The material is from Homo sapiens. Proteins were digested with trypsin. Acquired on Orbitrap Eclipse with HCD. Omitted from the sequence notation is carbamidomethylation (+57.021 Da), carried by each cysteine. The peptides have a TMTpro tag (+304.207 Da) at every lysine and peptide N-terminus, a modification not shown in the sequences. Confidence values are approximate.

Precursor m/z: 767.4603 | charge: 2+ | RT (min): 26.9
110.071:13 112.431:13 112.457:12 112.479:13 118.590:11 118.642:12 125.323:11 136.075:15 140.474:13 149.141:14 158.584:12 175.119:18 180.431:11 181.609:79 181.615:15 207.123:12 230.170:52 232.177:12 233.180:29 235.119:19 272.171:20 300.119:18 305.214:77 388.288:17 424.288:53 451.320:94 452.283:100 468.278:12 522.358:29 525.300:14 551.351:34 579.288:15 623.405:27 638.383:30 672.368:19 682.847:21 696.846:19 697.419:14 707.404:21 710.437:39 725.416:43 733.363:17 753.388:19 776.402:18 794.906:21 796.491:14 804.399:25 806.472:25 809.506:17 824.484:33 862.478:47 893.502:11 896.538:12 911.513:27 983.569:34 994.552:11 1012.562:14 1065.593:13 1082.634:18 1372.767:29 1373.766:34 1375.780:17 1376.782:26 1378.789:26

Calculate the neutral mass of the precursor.
Computed: 1532.906 Da. Method: (m/z − 1.00728) × 2.

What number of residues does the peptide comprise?
It has 9 residues.

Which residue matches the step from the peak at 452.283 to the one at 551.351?
The peaks are 99.068 apart, matching valine (V) with residue mass 99.068.

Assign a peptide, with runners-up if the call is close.
FVSSVSTAK [confident, 99%]

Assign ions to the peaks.
ion	m/z
b1	452.283
y1	451.320
whole tag	305.214
a1	424.288
b4	725.416
y4	710.437
b2	551.351
y7	983.569
b5	824.484
b3	638.383
y2	522.358
b6	911.513
y3	623.405
b5-18	806.472
b4-18	707.404
y8	1082.634
y5	809.506
a5	796.491
a4	697.419
b7	1012.562
b8-18	1065.593
y6	896.538
b7-18	994.552
b6-18	893.502

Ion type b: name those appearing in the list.
b1, b2, b3, b4, b5, b6 and b7.

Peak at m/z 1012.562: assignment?
The peak at m/z 1012.562 comes from b7, that is, the first 7 residues (FVSSVST), charge 1+.

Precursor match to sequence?
The calculated m/z is 767.4602, so the error is +0.1 ppm.